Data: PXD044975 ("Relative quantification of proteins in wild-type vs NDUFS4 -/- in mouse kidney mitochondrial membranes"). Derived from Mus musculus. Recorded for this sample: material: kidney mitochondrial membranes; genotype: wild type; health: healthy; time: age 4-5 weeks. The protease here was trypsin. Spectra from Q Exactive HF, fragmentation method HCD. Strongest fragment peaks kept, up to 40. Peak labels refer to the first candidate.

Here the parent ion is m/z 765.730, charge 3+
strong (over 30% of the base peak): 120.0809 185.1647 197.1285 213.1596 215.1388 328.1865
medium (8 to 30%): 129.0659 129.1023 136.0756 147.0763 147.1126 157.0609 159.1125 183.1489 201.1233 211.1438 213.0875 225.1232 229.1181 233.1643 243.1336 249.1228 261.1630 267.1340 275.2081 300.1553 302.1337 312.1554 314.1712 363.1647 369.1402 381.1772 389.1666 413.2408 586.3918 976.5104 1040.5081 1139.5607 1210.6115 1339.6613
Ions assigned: 147.1126 y1 +K; 275.2081 y2 +K; 1040.5081 y8; 1210.6115 y10 +AV; 1339.6613 y11 +E; 243.1336 b2 +EL; 129.1023 y1-H2O; 976.5104 y8-CH4SO; 225.1232 b2-H2O; 312.1554 b3-H2O; 215.1388 a2; 300.1553 int EAV; 302.1337 int SVD; 314.1712 int IEA; 328.1865 int VDL; 389.1666 int SSVD; 413.2408 int VIEA; 120.0809 immonium F
Peptide call: ELSSVDLVIEAVFEDM[Oxidation]NLKK
Estimated confidence: fairly high
Modified residues: oxidation on M16; Formula: C101H167N23O35S; Calculated monoisotopic mass: 2294.1716 Da; Bonds covered: 6 of 19; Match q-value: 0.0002; Protein: Peroxisomal bifunctional enzyme (Ehhadh, Q9DBM2); Position in protein: 366-385; Organism: Mus musculus; Residues the ladder does not order: E1-L2, S3-I9, A11-V12, F13-L18